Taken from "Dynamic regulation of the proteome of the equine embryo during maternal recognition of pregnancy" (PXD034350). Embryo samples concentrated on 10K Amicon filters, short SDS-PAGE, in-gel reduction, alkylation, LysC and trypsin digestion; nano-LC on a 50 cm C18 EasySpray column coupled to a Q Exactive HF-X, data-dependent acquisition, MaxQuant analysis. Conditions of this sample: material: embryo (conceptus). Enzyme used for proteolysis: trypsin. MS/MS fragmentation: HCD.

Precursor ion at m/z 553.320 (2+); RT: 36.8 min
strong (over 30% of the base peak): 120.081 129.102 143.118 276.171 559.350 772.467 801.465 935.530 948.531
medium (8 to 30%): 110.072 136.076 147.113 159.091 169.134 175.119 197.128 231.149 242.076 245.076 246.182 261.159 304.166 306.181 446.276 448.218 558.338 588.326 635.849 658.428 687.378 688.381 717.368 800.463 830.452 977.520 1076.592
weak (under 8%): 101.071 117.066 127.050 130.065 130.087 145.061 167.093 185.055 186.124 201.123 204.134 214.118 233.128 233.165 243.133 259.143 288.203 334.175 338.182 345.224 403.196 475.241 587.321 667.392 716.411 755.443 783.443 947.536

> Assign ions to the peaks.
175.119  y1
288.203  y2
446.276  y4
559.350  y5
658.428  y6
772.467  y7
935.530  y8
334.175  b2
448.218  b3
755.443  y7-NH3
143.118  a1
306.181  a2
136.076  Y immonium

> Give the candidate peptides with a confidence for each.
[Carbamidomethyl]-IYNVIGTLR
Confidence: fairly high

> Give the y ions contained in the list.
y1, y2, y4, y5, y6, y7 and y8.